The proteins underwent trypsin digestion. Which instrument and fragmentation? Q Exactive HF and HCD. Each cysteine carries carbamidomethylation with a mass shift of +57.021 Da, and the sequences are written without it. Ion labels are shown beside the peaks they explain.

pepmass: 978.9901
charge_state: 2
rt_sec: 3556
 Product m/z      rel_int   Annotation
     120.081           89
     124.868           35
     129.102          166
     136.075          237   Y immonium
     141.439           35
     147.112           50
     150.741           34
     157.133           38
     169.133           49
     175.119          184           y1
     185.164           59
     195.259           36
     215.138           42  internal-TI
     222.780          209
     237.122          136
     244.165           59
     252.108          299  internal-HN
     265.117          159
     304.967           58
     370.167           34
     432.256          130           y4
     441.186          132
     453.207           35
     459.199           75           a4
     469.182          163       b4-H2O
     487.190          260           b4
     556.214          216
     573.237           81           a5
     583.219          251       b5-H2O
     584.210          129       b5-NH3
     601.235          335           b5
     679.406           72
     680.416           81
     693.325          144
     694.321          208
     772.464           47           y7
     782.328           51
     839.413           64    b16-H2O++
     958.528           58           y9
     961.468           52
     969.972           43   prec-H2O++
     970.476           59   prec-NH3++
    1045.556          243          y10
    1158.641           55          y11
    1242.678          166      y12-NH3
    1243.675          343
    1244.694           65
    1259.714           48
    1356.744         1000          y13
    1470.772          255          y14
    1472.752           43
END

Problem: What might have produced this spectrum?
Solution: {"EGYHNPTISGENLIGLSR": 0.99}

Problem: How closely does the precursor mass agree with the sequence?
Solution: The m/z calculates to 978.9923, so the error is -2.3 ppm.

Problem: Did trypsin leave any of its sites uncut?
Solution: No.

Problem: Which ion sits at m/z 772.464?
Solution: At m/z 772.464 the ion is y7, which denotes the last 7 residues (NLIGLSR), charge 1+.